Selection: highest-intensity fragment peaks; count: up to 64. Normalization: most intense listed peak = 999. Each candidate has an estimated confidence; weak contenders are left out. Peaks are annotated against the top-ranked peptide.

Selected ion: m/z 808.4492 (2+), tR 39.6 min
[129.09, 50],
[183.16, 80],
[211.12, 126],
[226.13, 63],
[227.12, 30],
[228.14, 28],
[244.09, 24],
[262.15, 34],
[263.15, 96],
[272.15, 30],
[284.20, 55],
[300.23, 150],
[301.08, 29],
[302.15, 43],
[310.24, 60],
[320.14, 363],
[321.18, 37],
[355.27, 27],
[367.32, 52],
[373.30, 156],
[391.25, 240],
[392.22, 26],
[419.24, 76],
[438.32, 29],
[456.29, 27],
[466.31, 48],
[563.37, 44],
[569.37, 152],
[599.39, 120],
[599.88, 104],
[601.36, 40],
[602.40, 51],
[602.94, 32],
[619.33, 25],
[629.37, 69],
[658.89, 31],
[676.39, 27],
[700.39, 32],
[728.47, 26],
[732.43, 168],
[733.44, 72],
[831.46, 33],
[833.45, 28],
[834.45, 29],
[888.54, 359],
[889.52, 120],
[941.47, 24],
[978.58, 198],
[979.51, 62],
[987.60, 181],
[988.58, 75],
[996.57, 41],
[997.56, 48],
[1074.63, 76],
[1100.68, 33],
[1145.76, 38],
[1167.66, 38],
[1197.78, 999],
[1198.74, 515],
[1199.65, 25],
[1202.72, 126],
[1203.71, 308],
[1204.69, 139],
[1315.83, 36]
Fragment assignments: 373.30 is y3, 569.37 is y5, 732.43 is y6, 831.46 is y7, 888.54 is y8, 987.60 is y9, 1100.68 is y10, 1197.78 is y11, 599.39 is y11 2+, 263.15 is b2, 320.14 is b3, 419.24 is b4, 629.37 is b6, 728.47 is b7, 355.27 is y3-H2O, 302.15 is b3-H2O, 391.25 is a4, 601.36 is a6, 733.44 is y6 13C, 889.52 is y8 13C, 988.58 is y9 13C, 1198.74 is y11 13C
Call: FDGVPLVGVYPVPTR
Est. probability: 99%
Modifications: none | Calculated monoisotopic mass: 1614.8770 Da | Precursor error: +4.2 ppm | Protein: Peptidase S8 and S53 subtilisin kexin sedolisin (Nmar_1545, A9A4Y7) | Taxon: Nitrosopumilus maritimus | Order taken from the database: F1-D2, P11-V12, P13-R15

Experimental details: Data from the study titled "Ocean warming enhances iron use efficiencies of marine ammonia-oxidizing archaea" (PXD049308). Sampled organism(s): Nitrosopumilus maritimus SCM1. Sample details: strain: SCM1; material: whole cells; medium: trace metal clean medium with 1 mM ammonia. Digestion enzyme: trypsin. Spectra from Orbitrap Fusion. Fragments were measured at unit resolution, so match them within 0.5 m/z.